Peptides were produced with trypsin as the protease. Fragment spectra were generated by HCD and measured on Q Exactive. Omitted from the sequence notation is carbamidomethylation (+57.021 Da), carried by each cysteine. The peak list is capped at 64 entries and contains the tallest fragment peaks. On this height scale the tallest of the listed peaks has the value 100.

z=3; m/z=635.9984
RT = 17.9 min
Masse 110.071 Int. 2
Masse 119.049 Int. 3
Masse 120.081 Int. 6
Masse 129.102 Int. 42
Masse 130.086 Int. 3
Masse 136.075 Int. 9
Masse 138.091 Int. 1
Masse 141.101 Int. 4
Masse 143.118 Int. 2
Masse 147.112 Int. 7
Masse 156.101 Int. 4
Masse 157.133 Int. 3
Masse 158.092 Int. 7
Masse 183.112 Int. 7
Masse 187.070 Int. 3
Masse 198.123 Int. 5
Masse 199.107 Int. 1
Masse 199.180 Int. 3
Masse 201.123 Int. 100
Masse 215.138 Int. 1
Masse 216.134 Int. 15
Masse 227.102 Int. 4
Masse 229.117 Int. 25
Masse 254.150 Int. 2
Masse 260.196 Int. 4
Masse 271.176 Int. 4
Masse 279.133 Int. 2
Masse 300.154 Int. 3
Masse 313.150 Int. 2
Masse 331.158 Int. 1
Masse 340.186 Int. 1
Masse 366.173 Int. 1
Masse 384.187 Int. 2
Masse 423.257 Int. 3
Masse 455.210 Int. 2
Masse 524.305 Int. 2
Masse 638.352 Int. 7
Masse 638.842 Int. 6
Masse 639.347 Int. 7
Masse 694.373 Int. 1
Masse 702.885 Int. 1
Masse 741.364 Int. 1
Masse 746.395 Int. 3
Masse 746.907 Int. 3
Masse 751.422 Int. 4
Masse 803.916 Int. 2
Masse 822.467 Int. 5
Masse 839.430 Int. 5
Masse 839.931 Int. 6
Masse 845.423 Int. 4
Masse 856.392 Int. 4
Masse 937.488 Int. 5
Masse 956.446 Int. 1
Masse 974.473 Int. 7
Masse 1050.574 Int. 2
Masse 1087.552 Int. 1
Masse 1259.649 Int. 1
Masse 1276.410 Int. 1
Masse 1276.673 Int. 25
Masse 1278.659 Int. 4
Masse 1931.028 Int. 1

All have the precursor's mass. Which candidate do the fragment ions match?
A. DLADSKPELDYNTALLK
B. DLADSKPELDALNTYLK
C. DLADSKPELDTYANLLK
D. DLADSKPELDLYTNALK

Result: B, DLADSKPELDALNTYLK. Matched b and y ions per candidate: 14 for A, 18 for B, 14 for C and 14 for D.

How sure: very strong, 99%
What each peak is:
129.102 y1-H2O+
130.086 y1-NH3+
136.075 immonium Y
147.112 y1+
187.070 internal AD
198.123 internal SK-H2O
199.107 internal PE-CO
201.123 a2+
216.134 internal SK
227.102 internal PE
229.117 b2+
260.196 y2+
300.154 b3+
313.150 internal DSK-H2O
331.158 internal DSK
340.186 internal PEL
423.257 y3+
455.210 internal PELD
524.305 y4+
638.352 y5+
638.842 y11++
639.347 y11++ M+1
694.373 y12-NH3++
702.885 y12++
746.395 y13++
751.422 y6+
803.916 y14++
822.467 y7+
839.430 y15++
839.931 y15++ M+1
856.392 b8+
937.488 y8+
1050.574 y9+
1259.649 y11-NH3+
1276.673 y11+